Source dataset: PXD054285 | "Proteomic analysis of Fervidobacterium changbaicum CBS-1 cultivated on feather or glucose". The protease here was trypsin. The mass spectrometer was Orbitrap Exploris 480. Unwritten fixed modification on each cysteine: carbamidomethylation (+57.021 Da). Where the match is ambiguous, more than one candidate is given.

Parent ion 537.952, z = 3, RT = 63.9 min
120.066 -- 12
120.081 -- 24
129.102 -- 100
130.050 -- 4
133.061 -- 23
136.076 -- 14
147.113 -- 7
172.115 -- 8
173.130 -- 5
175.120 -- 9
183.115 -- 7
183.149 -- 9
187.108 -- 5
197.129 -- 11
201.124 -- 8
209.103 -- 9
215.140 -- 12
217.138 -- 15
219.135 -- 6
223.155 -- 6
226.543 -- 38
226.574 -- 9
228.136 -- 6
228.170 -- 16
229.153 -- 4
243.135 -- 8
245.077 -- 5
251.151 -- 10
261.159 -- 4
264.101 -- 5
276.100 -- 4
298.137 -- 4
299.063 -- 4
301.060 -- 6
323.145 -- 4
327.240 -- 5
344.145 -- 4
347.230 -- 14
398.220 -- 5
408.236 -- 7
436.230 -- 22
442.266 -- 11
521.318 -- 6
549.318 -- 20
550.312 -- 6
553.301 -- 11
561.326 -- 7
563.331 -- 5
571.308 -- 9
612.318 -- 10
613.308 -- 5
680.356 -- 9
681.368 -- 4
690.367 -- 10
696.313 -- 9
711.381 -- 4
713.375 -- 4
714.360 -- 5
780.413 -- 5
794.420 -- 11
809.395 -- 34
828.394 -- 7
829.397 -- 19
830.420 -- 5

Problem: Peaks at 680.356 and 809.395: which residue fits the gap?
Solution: That is a gap of 129.039, so it matches glutamate (E) (residue mass 129.043).

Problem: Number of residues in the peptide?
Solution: Number of residues: 14.

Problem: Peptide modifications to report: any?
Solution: The answer is no.

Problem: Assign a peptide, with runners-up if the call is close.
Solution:
  LNAHIMEIEDVKVT (firm, 99%)

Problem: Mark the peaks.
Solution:
* 120.066 = y1
* 201.124 = y2-H2O
* 215.140 = y4-NH3^2
* 219.135 = y2
* 228.136 = b2
* 323.145 = int NAH
* 327.240 = int VKV
* 344.145 = int EDV
* 347.230 = y3
* 408.236 = a4
* 436.230 = b4
* 442.266 = int DVKV
* 521.318 = a5
* 549.318 = b5
* 561.326 = y5
* 680.356 = b6
* 690.367 = y6
* 809.395 = b7

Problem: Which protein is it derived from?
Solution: Probable 2,3-bisphosphoglycerate-independent phosphoglycerate mutase (apgM, A0ABX5QQ66), residues 141 to 154.

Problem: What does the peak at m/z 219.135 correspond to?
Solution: The ion observed at m/z 219.135 is y2. It represents the last 2 residues (VT), charge 1+.

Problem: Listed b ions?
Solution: b2, b4, b5, b6 and b7.

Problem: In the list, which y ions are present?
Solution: y1, y2, y3, y5 and y6.